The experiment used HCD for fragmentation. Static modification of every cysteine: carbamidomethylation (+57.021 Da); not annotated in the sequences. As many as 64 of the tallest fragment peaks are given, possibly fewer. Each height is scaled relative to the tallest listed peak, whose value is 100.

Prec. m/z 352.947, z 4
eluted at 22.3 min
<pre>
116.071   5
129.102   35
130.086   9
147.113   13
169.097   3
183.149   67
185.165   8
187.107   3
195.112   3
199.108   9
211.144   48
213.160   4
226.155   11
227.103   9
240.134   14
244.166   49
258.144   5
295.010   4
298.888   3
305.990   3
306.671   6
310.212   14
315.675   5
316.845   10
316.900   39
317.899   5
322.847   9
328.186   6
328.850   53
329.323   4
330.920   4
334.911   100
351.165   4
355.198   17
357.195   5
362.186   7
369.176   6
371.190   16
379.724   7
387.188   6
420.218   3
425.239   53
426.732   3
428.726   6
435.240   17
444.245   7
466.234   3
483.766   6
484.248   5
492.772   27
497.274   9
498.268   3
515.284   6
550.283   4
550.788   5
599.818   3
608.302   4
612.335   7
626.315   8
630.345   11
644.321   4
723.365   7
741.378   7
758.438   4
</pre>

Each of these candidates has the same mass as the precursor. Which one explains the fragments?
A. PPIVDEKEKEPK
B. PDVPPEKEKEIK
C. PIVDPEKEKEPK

PIVDPEKEKEPK, candidate C. In terms of matched b and y ions, the counts are 9 for A, 1 for B and 15 for C.

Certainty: very high
Fragment assignments:
y1-H2O	129.102
y1-NH3	130.086
y1	147.113
a2	183.149
internal-IV-CO	185.165
y3^2	187.107
internal-PE-CO	199.108
b2	211.144
internal-IV	213.160
y2-H2O	226.155
internal-PE	227.103
internal-EK-H2O	240.134
y2	244.166
internal-EK	258.144
y5-H2O^2	306.671
b3	310.212
y5^2	315.675
internal-IVD	328.186
y8^3	328.850
y3-H2O	355.198
internal-EKE-H2O	369.176
y6^2	379.724
internal-EKE	387.188
b4	425.239
y7-H2O^2	435.240
y7^2	444.245
y8-H2O^2	483.766
y8^2	492.772
internal-EKEK	515.284
y9^2	550.283
y9^2 isotope	550.788
y10^2	599.818
y5-H2O	612.335
y5	630.345
internal-PEKEKE	741.378
y6	758.438